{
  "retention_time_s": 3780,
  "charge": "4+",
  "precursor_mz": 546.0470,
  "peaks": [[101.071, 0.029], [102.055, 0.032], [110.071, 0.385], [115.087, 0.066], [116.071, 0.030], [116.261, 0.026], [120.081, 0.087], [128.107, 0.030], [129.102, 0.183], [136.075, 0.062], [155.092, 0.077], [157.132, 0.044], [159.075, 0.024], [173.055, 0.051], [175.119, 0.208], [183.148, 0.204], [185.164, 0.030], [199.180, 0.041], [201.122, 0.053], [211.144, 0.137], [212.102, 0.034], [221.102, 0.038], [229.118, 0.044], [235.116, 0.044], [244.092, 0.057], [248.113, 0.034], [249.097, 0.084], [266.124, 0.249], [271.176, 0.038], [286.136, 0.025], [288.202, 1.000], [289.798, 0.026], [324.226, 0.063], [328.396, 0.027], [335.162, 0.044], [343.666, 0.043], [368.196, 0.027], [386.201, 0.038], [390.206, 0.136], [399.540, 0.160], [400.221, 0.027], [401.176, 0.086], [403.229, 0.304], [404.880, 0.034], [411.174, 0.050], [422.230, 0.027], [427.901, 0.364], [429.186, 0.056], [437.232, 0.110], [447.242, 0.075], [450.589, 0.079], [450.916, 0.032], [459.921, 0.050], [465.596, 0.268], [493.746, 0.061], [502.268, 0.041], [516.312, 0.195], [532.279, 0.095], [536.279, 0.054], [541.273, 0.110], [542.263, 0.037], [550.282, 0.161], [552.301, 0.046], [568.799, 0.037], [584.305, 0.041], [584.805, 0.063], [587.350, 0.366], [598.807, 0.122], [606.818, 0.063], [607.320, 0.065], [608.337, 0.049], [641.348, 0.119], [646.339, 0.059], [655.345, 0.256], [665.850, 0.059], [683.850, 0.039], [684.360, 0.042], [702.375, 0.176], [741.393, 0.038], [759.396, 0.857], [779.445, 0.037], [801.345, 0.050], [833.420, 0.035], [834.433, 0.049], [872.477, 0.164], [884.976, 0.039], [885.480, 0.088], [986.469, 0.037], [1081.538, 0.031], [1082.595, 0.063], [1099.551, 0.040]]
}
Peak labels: 288.202 = y2+, 759.396 = y7+, 110.071 = imm. H, 587.350 = y5+, 403.229 = y3+, 655.345 = b11++, 266.124 = b2+, 175.119 = y1+, 183.148 = LP-CO internal, 516.312 = y4+, 702.375 = y6+, 872.477 = y8+, 550.282 = b9++, 399.540 = b10+++, 211.144 = LP internal, 598.807 = b10++, 437.232 = b11+++, 541.273 = b9-H2O++, 532.279 = b14+++, 401.176 = b6++, 249.097 = b2-NH3+, 324.226 = LPL internal, 136.075 = imm. Y, 646.339 = b11-H2O++, 244.092 = GDA internal, 429.186 = b3+, 201.122 = ID-CO internal, 173.055 = N[+0.9840]G internal, 801.345 = b6+, 411.174 = b3-H2O+, 229.118 = ID internal, 343.666 = b5++, 684.360 = y6-H2O+, 1099.551 = b9+, 386.201 = y3-NH3+, 741.393 = y7-H2O+, 271.176 = y2-NH3+, 986.469 = b8+, 833.420 = b15++, 248.113 = b2-H2O+, 102.055 = imm. E, 1081.538 = b9-H2O+, 101.071 = imm. Q, 286.136 = IGD internal
Possible sequences:
1. HQYKEN[+0.9840]GKLPLIGDAIDLR: near certain, 98%
Formula: C97H157N27O30 | Calculated mass: 2180.1590 Da | Mass error: -0.0 ppm | Explained intensity: 68% | Backbone bonds with an ion: 15 of 18

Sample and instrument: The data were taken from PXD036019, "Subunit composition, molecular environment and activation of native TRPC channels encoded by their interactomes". Species listed for the study: Mus musculus and Rattus norvegicus. Sample details: material: brain plasma membrane-enriched fraction; genotype: TRPC1 knockout; treatment: affinity purification with anti-TRPC1 antibodies (1A+1B); extract: solubilised in ComplexioLyte CL-91. Enzyme used for proteolysis: trypsin.